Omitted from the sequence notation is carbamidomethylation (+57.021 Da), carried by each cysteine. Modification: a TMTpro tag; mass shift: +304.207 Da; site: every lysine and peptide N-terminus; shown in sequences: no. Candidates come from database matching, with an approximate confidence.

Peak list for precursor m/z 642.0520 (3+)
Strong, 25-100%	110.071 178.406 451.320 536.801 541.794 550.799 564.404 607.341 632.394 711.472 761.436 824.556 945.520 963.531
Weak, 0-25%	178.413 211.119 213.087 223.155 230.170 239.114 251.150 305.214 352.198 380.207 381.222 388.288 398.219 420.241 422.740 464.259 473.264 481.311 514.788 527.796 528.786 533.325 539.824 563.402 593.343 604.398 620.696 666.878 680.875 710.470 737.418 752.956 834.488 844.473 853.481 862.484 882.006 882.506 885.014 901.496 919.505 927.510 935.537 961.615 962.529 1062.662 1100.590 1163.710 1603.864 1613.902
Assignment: DLVETTHLFLK, 99%
Mods: only the fixed ones
Monoisotopic mass: 1923.1326 Da
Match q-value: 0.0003
From protein: Protein timeless homolog (TIMELESS, Q9UNS1)
Taxon: Homo sapiens
Stretches of unproven order: none
Annotated peaks: 711.472: y_3; 110.071: imm. H; 963.531: b_6; 564.404: y_2; 451.320: y_1; 945.520: b_6-H2O; 550.799: b_7^2+; 824.556: y_4; 541.794: b_7-H2O^2+; 632.394: b_3; 761.436: b_4; 607.341: b_8^2+; 862.484: b_5; 533.325: b_2; 680.875: b_9^2+; 844.473: b_5-H2O; 420.241: b_1; 481.311: y_5^2+; 961.615: y_5; 251.150: internal HL; 223.155: internal HL-CO; 305.214: cleaved tag; 1100.590: b_7; 211.119: internal TH-CO; 935.537: a_6; 239.114: internal TH; 1062.662: y_6; 737.418: b_10^2+; 1163.710: y_7; 398.219: internal HLF; 834.488: a_5; 752.956: y_10^2+; 604.398: a_3; 352.198: internal THL

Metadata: Material from Homo sapiens was analysed. Recorded for this sample: strain: HCT116; material: cell lysate; extract: soluble fraction after 48-58 °C heat gradient; multiplexed treatments: water control, O-acetyl-ADP-ribose, ADP-ribose, nicotinamide, NAD, AMP (1 mM each). Proteins were subjected to digestion with trypsin. Instrument: Orbitrap Fusion Lumos (fragmentation by HCD).